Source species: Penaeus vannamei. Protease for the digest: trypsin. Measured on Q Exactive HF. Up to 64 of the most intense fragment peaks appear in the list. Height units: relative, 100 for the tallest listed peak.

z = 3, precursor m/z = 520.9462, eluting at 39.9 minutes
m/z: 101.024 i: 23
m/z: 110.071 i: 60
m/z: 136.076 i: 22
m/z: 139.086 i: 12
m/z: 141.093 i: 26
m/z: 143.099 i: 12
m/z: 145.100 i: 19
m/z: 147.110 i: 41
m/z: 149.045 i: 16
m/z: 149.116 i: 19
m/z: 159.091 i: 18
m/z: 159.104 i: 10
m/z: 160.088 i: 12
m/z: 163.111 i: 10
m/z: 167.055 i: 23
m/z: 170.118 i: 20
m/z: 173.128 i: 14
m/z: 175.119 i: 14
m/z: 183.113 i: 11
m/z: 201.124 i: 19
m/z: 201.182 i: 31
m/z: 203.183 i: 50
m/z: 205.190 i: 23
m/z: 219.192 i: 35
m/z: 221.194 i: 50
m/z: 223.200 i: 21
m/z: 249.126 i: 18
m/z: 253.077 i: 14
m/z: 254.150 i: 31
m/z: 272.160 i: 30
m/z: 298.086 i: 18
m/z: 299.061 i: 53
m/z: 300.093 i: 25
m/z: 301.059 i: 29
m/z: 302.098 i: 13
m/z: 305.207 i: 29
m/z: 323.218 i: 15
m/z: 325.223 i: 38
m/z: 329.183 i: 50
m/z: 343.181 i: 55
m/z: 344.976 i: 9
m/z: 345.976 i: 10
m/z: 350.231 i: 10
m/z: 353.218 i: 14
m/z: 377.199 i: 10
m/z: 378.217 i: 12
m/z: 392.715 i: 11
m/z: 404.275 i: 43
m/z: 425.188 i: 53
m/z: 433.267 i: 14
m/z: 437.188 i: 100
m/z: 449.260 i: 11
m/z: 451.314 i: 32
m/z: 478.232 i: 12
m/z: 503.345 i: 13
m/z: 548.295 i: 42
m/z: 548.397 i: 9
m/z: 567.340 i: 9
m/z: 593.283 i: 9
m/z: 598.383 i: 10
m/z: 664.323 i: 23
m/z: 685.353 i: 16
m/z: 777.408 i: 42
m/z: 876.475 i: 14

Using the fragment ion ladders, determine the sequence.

The uncharged mass of the precursor at m/z 520.9462 (3+) is 1559.817 Da.

Take water plus a proton (19.018) as the start and read the y series from the C-terminus:
y1 175.119: +156.101 = R
y 593.283: +418.164 = a gap that this step does not resolve
y 664.323: +71.040 = A
y 777.408: +113.085 = L/I
y 876.475: +99.067 = V
The last y ion falls 684.35 short of MH+, which corresponds to a gap that this step does not resolve

The b series goes from the N-terminus, and its starting value is a proton (1.007):
b1 433.267: +432.260 = Q with the terminal +304.21
b2 548.295: +115.028 = D
b3 685.353: +137.058 = H

What the steps support is (+304.21)-QDHVLA(418.164 Da)R; they leave the rest open. L stands for leucine or isoleucine, which have the same mass.

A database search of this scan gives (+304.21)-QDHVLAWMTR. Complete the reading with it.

The gap of 418.164 is WMT, calculated 418.167.
Calculated mass 1559.819 Da; observed 1559.817 Da.

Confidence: almost certain, 99%
Peak assignments:
| m/z | ion |
|---|---|
| 110.07 | imm H |
| 343.18 | b3++ |
| 548.30 | b2 |
| 777.41 | y6 |
| 664.32 | y5 |
| 159.09 | imm W |
| 685.35 | b3 |
| 175.12 | y1 |
| 433.27 | b1 |
| 876.48 | y7 |
| 392.72 | b4++ |
| 449.26 | b5++ |
| 593.28 | y4 |